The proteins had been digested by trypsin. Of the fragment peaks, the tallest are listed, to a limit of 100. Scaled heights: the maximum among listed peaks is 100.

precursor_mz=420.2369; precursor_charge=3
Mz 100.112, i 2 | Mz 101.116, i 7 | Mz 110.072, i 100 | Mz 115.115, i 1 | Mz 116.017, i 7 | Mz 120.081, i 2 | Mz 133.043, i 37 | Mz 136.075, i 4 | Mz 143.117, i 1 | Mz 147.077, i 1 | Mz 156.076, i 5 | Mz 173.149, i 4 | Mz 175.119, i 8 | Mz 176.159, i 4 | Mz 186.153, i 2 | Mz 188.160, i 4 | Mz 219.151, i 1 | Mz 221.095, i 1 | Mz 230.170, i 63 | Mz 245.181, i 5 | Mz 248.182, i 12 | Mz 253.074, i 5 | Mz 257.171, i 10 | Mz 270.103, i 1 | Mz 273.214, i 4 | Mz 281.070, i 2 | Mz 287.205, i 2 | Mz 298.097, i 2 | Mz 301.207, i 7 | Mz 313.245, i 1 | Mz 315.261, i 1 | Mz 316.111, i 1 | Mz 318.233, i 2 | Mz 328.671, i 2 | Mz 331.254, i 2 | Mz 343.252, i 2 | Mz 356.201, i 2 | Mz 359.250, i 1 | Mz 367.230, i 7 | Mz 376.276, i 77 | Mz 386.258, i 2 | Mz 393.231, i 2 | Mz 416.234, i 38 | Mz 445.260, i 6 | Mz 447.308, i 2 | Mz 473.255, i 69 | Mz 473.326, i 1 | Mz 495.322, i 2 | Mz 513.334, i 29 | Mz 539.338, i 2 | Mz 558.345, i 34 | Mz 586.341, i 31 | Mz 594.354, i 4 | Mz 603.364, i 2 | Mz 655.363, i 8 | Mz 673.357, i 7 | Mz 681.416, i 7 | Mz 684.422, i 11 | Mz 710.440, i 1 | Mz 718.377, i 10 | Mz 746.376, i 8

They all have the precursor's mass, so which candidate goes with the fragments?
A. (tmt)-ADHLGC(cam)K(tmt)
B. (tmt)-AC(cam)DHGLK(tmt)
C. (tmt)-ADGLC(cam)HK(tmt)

C ((tmt)-ADGLC(cam)HK(tmt)). b and y ions that find a matching peak: 3 for A, 3 for B and 8 for C.

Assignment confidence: near certain
What each peak is:
ion	m/z
H immonium	110.07
C(cam) immonium	133.04
whole tag	230.17
y2++	257.17
internal C(cam)H-CO	270.10
a1+	273.21
internal C(cam)H	298.10
b1+	301.21
y3-NH3++	328.67
y1-NH3+	359.25
y1+	376.28
b2+	416.23
a3+	445.26
b3+	473.26
y2-H2O+	495.32
y2+	513.33
a4+	558.35
b4+	586.34
a5+	718.38
b5+	746.38